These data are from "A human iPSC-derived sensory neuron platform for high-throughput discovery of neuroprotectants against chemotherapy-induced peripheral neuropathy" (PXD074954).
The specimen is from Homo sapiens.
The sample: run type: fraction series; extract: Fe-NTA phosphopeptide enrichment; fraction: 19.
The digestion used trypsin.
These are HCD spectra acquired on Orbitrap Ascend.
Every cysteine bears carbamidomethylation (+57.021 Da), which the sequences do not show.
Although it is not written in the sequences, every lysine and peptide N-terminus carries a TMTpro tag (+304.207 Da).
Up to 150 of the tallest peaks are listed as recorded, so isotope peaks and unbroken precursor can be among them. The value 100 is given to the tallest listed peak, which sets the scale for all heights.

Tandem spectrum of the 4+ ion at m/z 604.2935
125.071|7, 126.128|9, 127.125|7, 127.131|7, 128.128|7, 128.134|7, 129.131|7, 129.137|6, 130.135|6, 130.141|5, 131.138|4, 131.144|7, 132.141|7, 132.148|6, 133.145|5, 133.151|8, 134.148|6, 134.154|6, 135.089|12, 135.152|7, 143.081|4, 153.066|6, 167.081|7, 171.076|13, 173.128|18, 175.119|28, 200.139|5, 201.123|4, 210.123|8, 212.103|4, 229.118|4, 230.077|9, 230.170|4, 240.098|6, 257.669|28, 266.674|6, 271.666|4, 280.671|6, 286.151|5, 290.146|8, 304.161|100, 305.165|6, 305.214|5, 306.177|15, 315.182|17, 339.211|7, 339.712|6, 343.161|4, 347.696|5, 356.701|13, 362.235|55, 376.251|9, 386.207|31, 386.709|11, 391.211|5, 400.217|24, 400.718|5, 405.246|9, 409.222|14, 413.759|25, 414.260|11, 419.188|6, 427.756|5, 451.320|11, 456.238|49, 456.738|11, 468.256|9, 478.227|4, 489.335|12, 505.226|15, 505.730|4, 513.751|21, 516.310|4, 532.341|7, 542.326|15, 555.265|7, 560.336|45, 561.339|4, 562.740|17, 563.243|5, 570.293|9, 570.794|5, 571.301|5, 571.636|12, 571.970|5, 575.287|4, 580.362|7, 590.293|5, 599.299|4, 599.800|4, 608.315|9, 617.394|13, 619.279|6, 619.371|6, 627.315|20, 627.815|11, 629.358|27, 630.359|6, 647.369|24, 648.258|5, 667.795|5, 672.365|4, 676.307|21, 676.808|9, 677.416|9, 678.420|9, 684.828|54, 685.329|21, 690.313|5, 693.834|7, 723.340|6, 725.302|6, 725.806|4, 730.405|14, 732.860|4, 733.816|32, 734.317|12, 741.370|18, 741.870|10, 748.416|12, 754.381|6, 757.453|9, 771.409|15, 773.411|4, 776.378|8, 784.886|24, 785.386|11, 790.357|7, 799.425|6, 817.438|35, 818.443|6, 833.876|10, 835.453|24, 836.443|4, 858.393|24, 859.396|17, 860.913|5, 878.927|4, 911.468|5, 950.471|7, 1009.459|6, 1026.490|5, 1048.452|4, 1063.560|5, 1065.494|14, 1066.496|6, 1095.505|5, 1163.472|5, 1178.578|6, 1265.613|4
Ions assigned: 126.13 -> reporter ion; 127.13 -> reporter ion; 127.13 -> reporter ion; 128.13 -> reporter ion; 128.13 -> reporter ion; 129.13 -> reporter ion; 129.14 -> reporter ion; 130.14 -> reporter ion; 130.14 -> reporter ion; 131.14 -> reporter ion; 131.14 -> reporter ion; 132.14 -> reporter ion; 132.15 -> reporter ion; 133.15 -> reporter ion; 133.15 -> reporter ion; 134.15 -> reporter ion; 134.15 -> reporter ion; 135.15 -> reporter ion; 173.13 -> int(SI-CO); 175.12 -> y1; 201.12 -> int(SI); 229.12 -> int(ID); 230.08 -> int(DN); 286.15 -> y2-H2O; 304.16 -> y2; 305.17 -> y2 iso1; 305.21 -> tag ion; 343.16 -> int(IDN); 362.24 -> b1; 386.21 -> y6^2; 386.71 -> y6^2 iso1; 419.19 -> y3; 456.24 -> y8-H3PO4^2; 456.74 -> y8-H3PO4^2 iso1; 468.26 -> int(PVRD); 505.23 -> y8^2; 505.73 -> y8^2 iso1; 513.75 -> y9-H3PO4^2; 532.34 -> a3; 542.33 -> b3-H2O; 560.34 -> b3; 561.34 -> b3 iso1; 562.74 -> y9^2; 563.24 -> y9^2 iso1; 570.29 -> y10-H3PO4^2; 570.79 -> y10-H3PO4^2 iso1; 571.30 -> y10-H3PO4^2 iso2; 575.29 -> y4; 619.28 -> y10^2; 619.37 -> a4; 627.32 -> y11-H3PO4^2; 627.82 -> y11-H3PO4^2 iso1; 629.36 -> b4-H2O; 630.36 -> b4-H2O iso1; 647.37 -> b4; 667.80 -> y11-NH3^2; 676.31 -> y11^2; 676.81 -> y11^2 iso1; 684.83 -> y12-H3PO4^2; 685.33 -> y12-H3PO4^2 iso1; 725.30 -> y12-NH3^2; 725.81 -> y12-NH3^2 iso1; 730.41 -> b5-H2O; 733.82 -> y12^2; 734.32 -> y12^2 iso1; 741.37 -> y13-H3PO4^2; 741.87 -> y13-H3PO4^2 iso1; 748.42 -> b5; 754.38 -> y6-NH3; 771.41 -> y6; 784.89 -> y14-H3PO4^2; 785.39 -> y14-H3PO4^2 iso1; 790.36 -> y13^2; 817.44 -> b6-H2O; 818.44 -> b6-H2O iso1; 833.88 -> y14^2; 835.45 -> b6; 878.93 -> y16-H3PO4^2; 911.47 -> y8-H3PO4; 1026.49 -> y9-H3PO4; 1063.56 -> b8
Shortlist:
1. GPTSTSIDNIDGT[Phospho]PVRDER 99%
Calculated monoisotopic mass: 2413.1447 Da | Precursor error: +0.1 ppm | Explained intensity: 66% | Cleavages seen: 15 of 18 | Order taken from the database: P2-T3, G12-T13, P14-V15